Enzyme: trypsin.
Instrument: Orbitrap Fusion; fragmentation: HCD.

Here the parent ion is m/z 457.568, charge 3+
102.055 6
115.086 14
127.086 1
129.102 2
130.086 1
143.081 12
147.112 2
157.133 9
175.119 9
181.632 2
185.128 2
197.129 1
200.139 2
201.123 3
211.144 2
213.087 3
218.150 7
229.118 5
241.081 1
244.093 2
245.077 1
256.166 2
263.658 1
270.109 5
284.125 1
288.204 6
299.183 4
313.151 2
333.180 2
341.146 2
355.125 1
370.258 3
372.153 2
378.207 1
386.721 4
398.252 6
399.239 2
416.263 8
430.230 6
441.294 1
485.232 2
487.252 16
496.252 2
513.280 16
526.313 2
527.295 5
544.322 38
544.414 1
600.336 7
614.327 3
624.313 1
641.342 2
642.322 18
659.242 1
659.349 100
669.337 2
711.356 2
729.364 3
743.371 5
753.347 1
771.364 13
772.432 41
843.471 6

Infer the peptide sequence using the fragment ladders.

Given a precursor m/z of 457.568 and a charge of 3+, the neutral mass equals 1369.682 Da.

In the y series, reading runs from the C-terminus and begins at water plus a proton (19.018):
y1 147.112: +128.094 = K
y2 218.150: +71.038 = A
y3 333.180: +115.030 = D
y4 430.230: +97.050 = P
y5 487.252: +57.022 = G
y6 600.336: +113.084 = L/I
From: last y ion; to: whole peptide (MH+); difference: 770.35 = an unassigned stretch

The b ladder begins at 1.007 (a proton) and is read from the N-terminus:
b ion 299.183: +298.176 = an unassigned stretch
b ion 398.252: +99.069 = V
b ion 513.280: +115.028 = D
b ion 642.322: +129.042 = E
b ion 771.364: +129.042 = E

These steps get as far as <gap 298.176>VDEELGPDAK, leaving the gaps open. L stands for leucine or isoleucine, which have the same mass.

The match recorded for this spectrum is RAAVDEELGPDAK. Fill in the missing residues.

298.176: RAA, 298.175 by calculation
The peptide's calculated mass is 1369.684 Da.

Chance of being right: 0.99
What each peak is:
E immonium: 102.06
y1-H2O: 129.10
y1-NH3: 130.09
y1: 147.11
y2-H2O: 200.14
y2-NH3: 201.12
y2: 218.15
internal GPD: 270.11
internal PDA: 284.13
b3: 299.18
b6-NH3++: 313.15
y3: 333.18
internal GPDA: 341.15
a4: 370.26
b4: 398.25
y4: 430.23
y5: 487.25
b5-NH3: 496.25
b5: 513.28
y6: 600.34
a6: 614.33
b6-H2O: 624.31
b6: 642.32
a7: 743.37
b7-H2O: 753.35
b7: 771.36